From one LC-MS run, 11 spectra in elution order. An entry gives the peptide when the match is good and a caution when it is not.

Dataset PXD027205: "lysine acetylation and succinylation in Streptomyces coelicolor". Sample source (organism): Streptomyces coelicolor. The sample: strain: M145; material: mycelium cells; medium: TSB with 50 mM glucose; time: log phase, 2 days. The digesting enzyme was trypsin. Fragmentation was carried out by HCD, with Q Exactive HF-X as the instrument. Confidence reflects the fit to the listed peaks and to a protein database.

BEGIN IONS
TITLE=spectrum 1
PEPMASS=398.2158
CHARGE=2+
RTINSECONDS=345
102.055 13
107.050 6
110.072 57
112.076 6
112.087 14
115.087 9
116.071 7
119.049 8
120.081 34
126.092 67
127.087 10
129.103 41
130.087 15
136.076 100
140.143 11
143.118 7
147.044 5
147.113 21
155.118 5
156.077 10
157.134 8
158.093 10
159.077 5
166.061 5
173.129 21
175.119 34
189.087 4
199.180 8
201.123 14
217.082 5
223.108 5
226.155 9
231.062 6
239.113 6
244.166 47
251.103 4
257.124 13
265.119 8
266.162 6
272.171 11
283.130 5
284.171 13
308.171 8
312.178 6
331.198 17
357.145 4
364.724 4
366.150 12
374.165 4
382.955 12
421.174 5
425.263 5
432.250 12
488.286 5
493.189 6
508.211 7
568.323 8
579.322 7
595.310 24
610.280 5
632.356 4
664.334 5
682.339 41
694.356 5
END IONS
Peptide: LSYTSPK, 0.98
Calculated monoisotopic mass: 794.4174 Da
Measured neutral mass: 794.417 Da
Fragment assignments: y1 (147.11), y2 (244.17), y3 (331.20), y4 (432.25), y5 (595.31), y6 (682.34), b2 (201.12), y1-H2O (129.10), y1-NH3 (130.09), y2-H2O (226.16), y6-H2O (664.33), a2 (173.13), Y immonium (136.08)

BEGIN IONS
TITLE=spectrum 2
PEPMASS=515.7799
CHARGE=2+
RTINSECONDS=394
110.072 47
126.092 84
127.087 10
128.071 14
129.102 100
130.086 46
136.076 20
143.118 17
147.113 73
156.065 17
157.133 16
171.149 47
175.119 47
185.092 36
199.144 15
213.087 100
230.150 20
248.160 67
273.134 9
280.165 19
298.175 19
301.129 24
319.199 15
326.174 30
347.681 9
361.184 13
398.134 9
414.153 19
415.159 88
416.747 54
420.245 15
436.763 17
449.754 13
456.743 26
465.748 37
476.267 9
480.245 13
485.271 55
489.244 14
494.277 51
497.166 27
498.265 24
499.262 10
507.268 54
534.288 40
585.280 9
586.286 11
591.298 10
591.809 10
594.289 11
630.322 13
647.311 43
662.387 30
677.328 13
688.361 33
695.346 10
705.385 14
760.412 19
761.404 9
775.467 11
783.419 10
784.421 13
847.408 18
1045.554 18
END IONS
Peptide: no confident match
Measured neutral mass: 1029.545 Da

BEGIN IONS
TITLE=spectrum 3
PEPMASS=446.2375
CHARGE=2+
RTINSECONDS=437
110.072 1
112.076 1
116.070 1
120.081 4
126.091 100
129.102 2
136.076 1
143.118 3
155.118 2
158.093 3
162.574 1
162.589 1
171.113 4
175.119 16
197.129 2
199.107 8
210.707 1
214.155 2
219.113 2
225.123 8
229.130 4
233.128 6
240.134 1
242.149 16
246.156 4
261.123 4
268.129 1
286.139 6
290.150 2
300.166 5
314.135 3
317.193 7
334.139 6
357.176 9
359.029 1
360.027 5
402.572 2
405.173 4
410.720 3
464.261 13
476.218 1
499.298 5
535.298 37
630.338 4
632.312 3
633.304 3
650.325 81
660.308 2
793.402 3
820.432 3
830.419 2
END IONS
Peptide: AK[+42.0106]DAFAAR, 0.99
Calculated monoisotopic mass: 890.4610 Da
Measured neutral mass: 890.460 Da
Fragment assignments: y1 (175.12), y2 (246.16), y3 (317.19), y4 (464.26), y5 (535.30), y6 (650.33), y7 (820.43), y7 2+ (410.72), b2 (242.15), b3 (357.18), y1-NH3 (158.09), y2-NH3 (229.13), y3-NH3 (300.17), y6-H2O (632.31), y6-NH3 (633.30), b2-NH3 (225.12), a2 (214.16), internal-AF (219.11), internal-K[+42.0106]D (286.14), internal-AFA (290.15), internal-DAF (334.14), internal-DAFA (405.17), F immonium (120.08), K(ac)-NH3 immonium (126.09), K(ac) immonium (143.12)

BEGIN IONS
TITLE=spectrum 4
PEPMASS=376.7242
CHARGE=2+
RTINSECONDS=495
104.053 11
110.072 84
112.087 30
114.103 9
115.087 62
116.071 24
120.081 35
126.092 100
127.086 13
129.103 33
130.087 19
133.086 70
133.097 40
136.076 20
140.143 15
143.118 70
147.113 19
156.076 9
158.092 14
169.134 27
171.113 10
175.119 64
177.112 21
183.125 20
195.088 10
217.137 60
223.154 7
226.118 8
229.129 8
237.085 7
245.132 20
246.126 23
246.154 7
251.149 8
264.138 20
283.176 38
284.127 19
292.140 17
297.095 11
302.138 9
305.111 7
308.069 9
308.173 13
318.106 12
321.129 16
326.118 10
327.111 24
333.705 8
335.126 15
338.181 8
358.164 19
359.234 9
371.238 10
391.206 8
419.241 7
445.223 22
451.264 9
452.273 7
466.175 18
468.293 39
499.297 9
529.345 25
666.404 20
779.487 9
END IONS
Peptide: K[+42.0106]GGPVPR, 0.45
Measured neutral mass: 751.434 Da
Fragment assignments: y1 (175.12), y3 (371.24), y4 (468.29), y1-NH3 (158.09), y4-NH3 (451.26), a1 (143.12), R-NH3 immonium (112.09), K(ac)-NH3 immonium (126.09)

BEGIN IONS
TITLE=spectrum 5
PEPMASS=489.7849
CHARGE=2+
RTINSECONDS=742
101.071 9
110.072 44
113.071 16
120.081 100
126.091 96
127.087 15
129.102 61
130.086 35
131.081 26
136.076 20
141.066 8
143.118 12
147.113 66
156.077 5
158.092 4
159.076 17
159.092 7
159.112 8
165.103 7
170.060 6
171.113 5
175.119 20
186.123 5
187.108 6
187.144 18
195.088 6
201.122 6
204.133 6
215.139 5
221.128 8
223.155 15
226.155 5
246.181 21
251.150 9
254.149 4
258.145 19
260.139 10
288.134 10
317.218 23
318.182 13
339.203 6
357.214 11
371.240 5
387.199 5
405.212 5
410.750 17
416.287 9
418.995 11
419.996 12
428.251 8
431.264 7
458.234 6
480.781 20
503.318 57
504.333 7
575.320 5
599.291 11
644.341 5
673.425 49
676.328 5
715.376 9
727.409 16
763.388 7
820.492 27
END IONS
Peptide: GTFK[+42.0106]SVAVK, 0.99
Calculated monoisotopic mass: 977.5546 Da
Measured neutral mass: 977.555 Da
Fragment assignments: y1 (147.11), y2 (246.18), y3 (317.22), y4 (416.29), y5 (503.32), y6 (673.43), y7 (820.49), y7 2+ (410.75), b2 (159.08), y1-H2O (129.10), y1-NH3 (130.09), b2-H2O (141.07), b3-H2O (288.13), b4-H2O (458.23), b6-H2O (644.34), b7-H2O (715.38), a2 (131.08), p-H2O 2+ (480.78), internal-SV-CO (159.11), internal-VA (171.11), internal-SV (187.11), internal-K[+42.0106]S (258.15), internal-FK[+42.0106] (318.18), internal-K[+42.0106]SV-H2O (339.20), internal-K[+42.0106]SV (357.21), internal-FK[+42.0106]S-H2O (387.20), internal-FK[+42.0106]S (405.21), internal-K[+42.0106]SVA (428.25), F immonium (120.08), K(ac)-NH3 immonium (126.09), K(ac) immonium (143.12)

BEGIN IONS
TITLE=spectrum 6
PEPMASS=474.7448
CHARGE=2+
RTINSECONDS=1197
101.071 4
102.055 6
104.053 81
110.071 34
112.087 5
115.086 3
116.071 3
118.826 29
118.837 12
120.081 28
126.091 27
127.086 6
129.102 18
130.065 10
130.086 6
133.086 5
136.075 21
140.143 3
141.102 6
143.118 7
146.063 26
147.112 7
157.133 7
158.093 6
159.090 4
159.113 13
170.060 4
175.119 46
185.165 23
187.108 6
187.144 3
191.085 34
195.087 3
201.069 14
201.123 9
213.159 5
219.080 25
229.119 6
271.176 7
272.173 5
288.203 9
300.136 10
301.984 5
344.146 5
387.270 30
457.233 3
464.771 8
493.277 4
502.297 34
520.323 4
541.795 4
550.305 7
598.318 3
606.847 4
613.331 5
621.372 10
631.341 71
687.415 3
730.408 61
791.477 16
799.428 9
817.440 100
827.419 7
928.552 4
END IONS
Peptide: MSVEDVIR, 0.99
Calculated monoisotopic mass: 947.4746 Da
Measured neutral mass: 947.475 Da
Fragment assignments: y1 (175.12), y2 (288.20), y3 (387.27), y4 (502.30), y5 (631.34), y6 (730.41), y7 (817.44), b2 (219.08), y1-NH3 (158.09), y2-NH3 (271.18), y5-H2O (613.33), y7-H2O (799.43), b2-H2O (201.07), b3-H2O (300.14), a2 (191.09), internal-SV-CO (159.11), internal-VI-CO (185.17), internal-SV (187.11), internal-VE-CO (201.12), internal-VI (213.16), internal-VE (229.12), internal-VED (344.15), E immonium (102.06), M immonium (104.05), R-NH3 immonium (112.09)

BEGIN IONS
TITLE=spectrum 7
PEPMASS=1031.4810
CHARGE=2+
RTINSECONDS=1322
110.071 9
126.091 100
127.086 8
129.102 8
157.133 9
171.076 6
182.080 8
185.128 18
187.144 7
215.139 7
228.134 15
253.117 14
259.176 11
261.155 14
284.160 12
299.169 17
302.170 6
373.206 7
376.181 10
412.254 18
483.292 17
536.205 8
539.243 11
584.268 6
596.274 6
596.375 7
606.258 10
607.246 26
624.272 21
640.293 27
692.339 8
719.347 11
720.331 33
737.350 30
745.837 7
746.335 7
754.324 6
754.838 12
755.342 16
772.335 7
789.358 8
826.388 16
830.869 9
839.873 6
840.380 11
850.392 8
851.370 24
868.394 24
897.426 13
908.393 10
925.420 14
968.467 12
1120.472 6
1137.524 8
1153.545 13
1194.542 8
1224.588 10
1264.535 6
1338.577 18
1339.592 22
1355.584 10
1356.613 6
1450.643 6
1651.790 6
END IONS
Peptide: none found
Measured neutral mass: 2060.947 Da

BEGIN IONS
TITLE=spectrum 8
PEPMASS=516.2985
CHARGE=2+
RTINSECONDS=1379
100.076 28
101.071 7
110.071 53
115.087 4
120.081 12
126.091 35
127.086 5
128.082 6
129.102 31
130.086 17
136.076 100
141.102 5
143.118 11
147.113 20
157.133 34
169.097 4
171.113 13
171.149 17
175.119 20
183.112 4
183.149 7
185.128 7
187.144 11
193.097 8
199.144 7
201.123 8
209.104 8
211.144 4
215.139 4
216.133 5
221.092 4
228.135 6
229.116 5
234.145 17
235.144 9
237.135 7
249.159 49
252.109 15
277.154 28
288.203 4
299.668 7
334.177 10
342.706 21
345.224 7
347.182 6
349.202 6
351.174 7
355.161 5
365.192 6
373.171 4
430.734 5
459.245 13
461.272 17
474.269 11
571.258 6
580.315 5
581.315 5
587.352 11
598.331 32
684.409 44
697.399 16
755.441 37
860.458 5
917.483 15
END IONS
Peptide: LYAPLEAVR, 0.95
Calculated monoisotopic mass: 1030.5811 Da
Measured neutral mass: 1030.582 Da
Fragment assignments: y1 (175.12), y3 (345.22), y4 (474.27), y5 (587.35), y6 (684.41), y6 2+ (342.71), y7 (755.44), b2 (277.15), a2 (249.16), Y immonium (136.08)

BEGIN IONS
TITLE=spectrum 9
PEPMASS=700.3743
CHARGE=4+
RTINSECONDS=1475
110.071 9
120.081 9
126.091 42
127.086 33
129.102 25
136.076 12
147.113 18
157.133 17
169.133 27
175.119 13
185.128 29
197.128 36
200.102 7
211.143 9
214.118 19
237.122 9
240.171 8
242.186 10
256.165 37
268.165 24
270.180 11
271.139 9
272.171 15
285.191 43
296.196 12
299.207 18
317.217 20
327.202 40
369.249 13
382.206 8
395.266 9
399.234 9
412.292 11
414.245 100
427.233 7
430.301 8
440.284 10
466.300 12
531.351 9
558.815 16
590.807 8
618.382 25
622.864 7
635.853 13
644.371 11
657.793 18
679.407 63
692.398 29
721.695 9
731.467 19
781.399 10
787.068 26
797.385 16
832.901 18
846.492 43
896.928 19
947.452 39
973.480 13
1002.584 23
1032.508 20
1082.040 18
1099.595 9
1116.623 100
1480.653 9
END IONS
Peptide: LAAALPVVK[+42.0106]TQASC[+57.0215]AVHADRPADPAAR, 0.99
Calculated monoisotopic mass: 2797.4657 Da
Measured neutral mass: 2797.468 Da
Fragment assignments: y1 (175.12), y4 (414.25), y8 2+ (427.23), y15 2+ (797.39), y16 2+ (832.90), y17 2+ (896.93), y18 2+ (947.45), y19 2+ (1032.51), y20 2+ (1082.04), y20 3+ (721.70), y22 3+ (787.07), b2 (185.13), b3 (256.17), b4 (327.20), b5 (440.28), a2 (157.13), a4 (299.21), a5 (412.29), internal-AAA (214.12), internal-PVV (296.20), internal-VVK[+42.0106] (369.25), internal-PVVK[+42.0106] (466.30), H immonium (110.07), K(ac)-NH3 immonium (126.09)

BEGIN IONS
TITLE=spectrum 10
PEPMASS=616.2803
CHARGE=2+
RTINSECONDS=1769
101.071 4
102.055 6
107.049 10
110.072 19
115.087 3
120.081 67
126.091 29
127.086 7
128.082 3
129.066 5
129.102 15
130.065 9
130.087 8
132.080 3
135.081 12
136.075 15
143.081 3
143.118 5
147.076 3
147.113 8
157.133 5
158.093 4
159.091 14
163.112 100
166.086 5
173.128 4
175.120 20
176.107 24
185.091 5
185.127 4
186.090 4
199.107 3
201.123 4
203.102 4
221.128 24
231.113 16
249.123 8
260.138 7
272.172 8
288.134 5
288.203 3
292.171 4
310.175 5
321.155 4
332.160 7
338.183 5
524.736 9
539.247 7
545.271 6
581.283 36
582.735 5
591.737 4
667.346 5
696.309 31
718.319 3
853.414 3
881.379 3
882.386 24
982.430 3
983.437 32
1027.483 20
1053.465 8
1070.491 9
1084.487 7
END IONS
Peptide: FTTWDGWYR, 0.99
Calculated monoisotopic mass: 1230.5458 Da
Measured neutral mass: 1230.546 Da
Fragment assignments: y1 (175.12), y2 (338.18), y4 (581.28), y5 (696.31), y6 (882.39), y7 (983.44), y8 (1084.49), b2 (249.12), y1-NH3 (158.09), y2-NH3 (321.16), b2-H2O (231.11), b3-H2O (332.16), a2 (221.13), internal-TT-H2O (185.09), internal-TT (203.10), internal-TW-CO (260.14), internal-TW (288.13), F immonium (120.08), Y immonium (136.08), W immonium (159.09)

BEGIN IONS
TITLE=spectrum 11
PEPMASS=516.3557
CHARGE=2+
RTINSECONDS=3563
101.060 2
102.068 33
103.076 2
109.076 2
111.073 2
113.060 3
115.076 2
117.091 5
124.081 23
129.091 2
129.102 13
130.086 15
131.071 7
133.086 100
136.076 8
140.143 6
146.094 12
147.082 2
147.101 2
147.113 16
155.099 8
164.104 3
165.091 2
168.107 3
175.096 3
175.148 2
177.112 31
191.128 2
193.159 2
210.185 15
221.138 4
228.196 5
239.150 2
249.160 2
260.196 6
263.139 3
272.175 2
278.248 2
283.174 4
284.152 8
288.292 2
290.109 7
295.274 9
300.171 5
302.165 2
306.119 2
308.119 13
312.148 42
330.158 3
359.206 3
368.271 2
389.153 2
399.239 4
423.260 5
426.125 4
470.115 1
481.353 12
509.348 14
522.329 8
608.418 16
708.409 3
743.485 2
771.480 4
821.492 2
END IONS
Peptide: unassigned
Measured neutral mass: 1030.697 Da